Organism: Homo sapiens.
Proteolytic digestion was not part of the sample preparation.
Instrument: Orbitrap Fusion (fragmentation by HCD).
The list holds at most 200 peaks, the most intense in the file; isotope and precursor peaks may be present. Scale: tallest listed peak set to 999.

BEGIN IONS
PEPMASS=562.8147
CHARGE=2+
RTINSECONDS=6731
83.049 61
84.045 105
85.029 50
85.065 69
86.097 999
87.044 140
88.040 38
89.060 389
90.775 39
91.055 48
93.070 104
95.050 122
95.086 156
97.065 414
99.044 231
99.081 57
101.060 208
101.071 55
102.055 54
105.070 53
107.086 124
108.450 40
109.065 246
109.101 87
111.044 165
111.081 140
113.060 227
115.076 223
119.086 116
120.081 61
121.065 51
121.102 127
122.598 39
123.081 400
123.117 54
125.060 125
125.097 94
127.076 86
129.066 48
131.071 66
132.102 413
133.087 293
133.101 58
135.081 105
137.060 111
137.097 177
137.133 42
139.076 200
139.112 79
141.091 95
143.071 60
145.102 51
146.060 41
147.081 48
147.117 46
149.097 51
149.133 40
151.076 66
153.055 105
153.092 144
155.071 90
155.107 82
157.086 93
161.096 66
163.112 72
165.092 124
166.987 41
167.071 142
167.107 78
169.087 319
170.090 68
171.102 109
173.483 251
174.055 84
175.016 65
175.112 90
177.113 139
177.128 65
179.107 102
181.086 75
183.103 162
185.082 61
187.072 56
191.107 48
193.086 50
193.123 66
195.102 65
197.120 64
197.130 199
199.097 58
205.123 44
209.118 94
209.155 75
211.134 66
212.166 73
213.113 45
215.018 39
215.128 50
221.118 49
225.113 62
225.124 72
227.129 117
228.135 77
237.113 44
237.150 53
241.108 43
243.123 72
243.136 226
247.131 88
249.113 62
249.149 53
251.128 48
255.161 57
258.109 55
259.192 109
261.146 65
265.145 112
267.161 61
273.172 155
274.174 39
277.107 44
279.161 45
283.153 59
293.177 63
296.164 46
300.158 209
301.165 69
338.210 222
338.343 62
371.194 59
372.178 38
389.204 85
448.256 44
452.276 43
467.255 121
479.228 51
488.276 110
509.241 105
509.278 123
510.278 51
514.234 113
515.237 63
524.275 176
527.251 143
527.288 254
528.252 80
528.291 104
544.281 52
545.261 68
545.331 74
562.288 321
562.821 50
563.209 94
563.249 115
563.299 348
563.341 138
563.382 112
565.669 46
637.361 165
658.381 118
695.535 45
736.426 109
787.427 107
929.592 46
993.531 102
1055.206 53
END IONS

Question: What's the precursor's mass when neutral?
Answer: Applying (m/z − 1.00728) × 2 yields 1123.615 Da.

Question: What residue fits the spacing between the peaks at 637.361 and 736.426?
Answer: The two peaks differ by 99.065; this matches valine (V), residue mass 99.068.

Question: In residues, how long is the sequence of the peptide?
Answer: 10 amino acid residues.

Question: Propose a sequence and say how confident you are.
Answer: (-17.03)-QLLEGLVQEL
ID confidence: very strong

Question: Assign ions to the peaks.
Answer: 84.045 (a1), 86.097 (immonium L/I), 101.071 (immonium Q), 102.055 (immonium E), 132.102 (y1), 197.130 (a2), 225.124 (b2), 243.136 (y2-H2O), 261.146 (y2), 300.158 (internal-LEG), 338.210 (b3), 371.194 (y3-H2O), 372.178 (y3-NH3), 389.204 (y3), 467.255 (b4), 488.276 (y4), 524.275 (b5), 562.821 (precursor++), 637.361 (b6), 658.381 (y6), 736.426 (b7), 787.427 (y7), 993.531 (b9)

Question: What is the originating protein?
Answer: Signal transducer and activator of transcription 5A (STAT5A, P42229), residues 59 to 68; it is shared, with other genes numbering 1.